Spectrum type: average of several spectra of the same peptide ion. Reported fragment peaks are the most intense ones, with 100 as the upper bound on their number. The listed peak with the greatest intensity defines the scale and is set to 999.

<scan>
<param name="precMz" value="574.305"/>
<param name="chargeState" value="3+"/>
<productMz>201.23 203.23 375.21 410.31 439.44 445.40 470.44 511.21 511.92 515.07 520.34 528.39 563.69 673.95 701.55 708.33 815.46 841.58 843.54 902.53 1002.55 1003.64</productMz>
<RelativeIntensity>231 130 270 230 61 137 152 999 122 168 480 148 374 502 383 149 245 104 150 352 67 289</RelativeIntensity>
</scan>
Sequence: (+304.21)-TNPTTSN(+0.98)PEVSIR, 85% or (+304.21)-TN(+0.98)PTTSNPEVSIR, 5%
Modifications: an iTRAQ 8-plex tag on the N-terminus and deamidation on N7 | Chemical formula: C65[13C]7H121N20[15N]O27 | Calculated monoisotopic mass: 1719.8946 Da | Intensity explained: 61% | Bond coverage: 6 of 12 | Taxon: Arabidopsis thaliana
Explained peaks (first sequence): y_3 at 375.21; b_5++ at 410.31; b_7++ at 511.21; b_2 at 520.34; b_10++ at 673.95; b_11-H2O++ at 708.33; y_7 at 815.46; y_8 at 902.53; y_9 at 1003.64

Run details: The specimen is from Arabidopsis thaliana. For these spectra the fragmentation method was CID. Fragment tolerance: 0.5 m/z.